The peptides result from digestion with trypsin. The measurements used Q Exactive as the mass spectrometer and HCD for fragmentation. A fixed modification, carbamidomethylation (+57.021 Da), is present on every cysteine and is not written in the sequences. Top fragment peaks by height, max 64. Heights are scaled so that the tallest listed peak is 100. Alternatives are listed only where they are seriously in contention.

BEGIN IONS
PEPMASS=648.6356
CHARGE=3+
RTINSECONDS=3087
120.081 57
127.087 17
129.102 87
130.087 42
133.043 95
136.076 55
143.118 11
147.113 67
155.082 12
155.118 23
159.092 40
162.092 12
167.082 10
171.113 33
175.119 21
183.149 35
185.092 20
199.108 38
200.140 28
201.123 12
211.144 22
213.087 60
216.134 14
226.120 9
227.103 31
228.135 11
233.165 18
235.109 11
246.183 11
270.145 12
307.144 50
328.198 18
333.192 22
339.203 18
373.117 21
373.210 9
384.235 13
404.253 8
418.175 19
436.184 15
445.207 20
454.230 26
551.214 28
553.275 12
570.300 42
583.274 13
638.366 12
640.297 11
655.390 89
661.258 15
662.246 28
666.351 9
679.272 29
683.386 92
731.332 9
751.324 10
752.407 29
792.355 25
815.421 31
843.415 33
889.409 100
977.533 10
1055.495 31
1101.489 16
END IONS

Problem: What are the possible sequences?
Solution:
#1 NLREGICPDPLQDECK (very high, 99%)

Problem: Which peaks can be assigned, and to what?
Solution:
| m/z | ion |
|---|---|
| 129.102 | y1-H2O |
| 130.087 | y1-NH3 |
| 133.043 | C(cam) immonium |
| 143.118 | int. GI-CO |
| 147.113 | y1 |
| 171.113 | int. GI |
| 183.149 | int. PL-CO |
| 185.092 | int. PD-CO |
| 200.140 | a2 |
| 211.144 | int. PL |
| 213.087 | int. PD |
| 228.135 | b2 |
| 307.144 | y2 |
| 333.192 | b6-H2O^2+ |
| 339.203 | int. PLQ |
| 373.117 | int. CPD |
| 384.235 | b3 |
| 418.175 | y3-H2O |
| 436.184 | y3 |
| 445.207 | y7^2+ |
| 454.230 | int. DPLQ |
| 551.214 | y4 |
| 553.275 | b5-NH3 |
| 570.300 | b5 |
| 583.274 | int. PLQDE |
| 655.390 | a6 |
| 661.258 | y5-H2O |
| 662.246 | y5-NH3 |
| 666.351 | b6-NH3 |
| 679.272 | y5 |
| 683.386 | b6 |
| 792.355 | y6 |
| 815.421 | a7 |
| 843.415 | b7 |
| 889.409 | y7 |
| 1055.495 | b9 |
| 1101.489 | y9 |

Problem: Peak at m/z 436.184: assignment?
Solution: Identity of m/z 436.184: y3 - the last 3 residues (ECK), charge 1+.